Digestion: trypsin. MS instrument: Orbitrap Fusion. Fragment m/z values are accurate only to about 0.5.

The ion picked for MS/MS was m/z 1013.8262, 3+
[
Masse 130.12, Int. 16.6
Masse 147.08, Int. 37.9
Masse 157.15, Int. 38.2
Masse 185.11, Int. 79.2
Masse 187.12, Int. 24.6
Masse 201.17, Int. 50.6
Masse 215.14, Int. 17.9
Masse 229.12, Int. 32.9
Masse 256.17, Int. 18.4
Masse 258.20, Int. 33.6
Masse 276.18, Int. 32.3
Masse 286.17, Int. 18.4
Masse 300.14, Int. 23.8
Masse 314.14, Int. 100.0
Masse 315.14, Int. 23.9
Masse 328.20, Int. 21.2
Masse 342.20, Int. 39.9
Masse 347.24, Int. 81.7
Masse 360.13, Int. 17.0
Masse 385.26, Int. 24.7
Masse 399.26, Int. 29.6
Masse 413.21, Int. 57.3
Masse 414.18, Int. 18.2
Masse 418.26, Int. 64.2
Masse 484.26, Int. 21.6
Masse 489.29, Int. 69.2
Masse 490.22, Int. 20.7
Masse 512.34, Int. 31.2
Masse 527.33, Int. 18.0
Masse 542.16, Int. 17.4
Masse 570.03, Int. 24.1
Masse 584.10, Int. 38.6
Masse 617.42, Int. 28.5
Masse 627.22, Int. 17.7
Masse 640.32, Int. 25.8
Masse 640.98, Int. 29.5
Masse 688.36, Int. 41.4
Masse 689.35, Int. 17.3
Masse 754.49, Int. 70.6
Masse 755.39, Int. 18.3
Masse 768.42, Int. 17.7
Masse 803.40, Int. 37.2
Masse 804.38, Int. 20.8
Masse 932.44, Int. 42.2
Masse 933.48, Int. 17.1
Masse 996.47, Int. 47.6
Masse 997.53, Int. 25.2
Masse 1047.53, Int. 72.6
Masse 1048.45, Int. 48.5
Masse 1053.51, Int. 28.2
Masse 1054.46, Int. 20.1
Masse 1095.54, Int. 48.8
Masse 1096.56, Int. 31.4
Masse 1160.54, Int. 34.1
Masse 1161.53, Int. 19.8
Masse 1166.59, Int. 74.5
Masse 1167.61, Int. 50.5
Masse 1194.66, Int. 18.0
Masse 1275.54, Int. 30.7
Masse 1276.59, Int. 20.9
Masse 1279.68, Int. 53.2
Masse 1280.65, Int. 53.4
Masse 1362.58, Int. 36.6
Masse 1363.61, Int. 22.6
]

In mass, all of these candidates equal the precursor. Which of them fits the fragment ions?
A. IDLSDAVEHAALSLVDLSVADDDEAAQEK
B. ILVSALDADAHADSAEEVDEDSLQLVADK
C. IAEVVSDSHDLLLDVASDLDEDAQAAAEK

Candidate C, IAEVVSDSHDLLLDVASDLDEDAQAAAEK.

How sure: 0.99
Matched peaks: 147.08 y1, 276.18 y2, 347.24 y3, 418.26 y4, 489.29 y5, 617.42 y6, 688.36 y7, 803.40 y8, 932.44 y9, 1047.53 y10, 1160.54 y11, 1275.54 y12, 1362.58 y13, 185.11 b2, 314.14 b3, 413.21 b4, 512.34 b5, 1053.51 b10, 527.33 b10^2, 1166.59 b11, 584.10 b11^2, 1279.68 b12, 640.32 b12^2, 754.49 b14^2, 130.12 y1-NH3, 157.15 a2, 286.17 a3, 385.26 a4, 300.14 b6^2 or y6-H2O^2, 414.18 b4+i, 490.22 y5+i, 689.35 y7+i, 804.38 y8+i, 933.48 y9+i, 1048.45 y10+i, 1161.53 y11+i, 1167.61 b11+i, 1276.59 y12+i, 1280.65 b12+i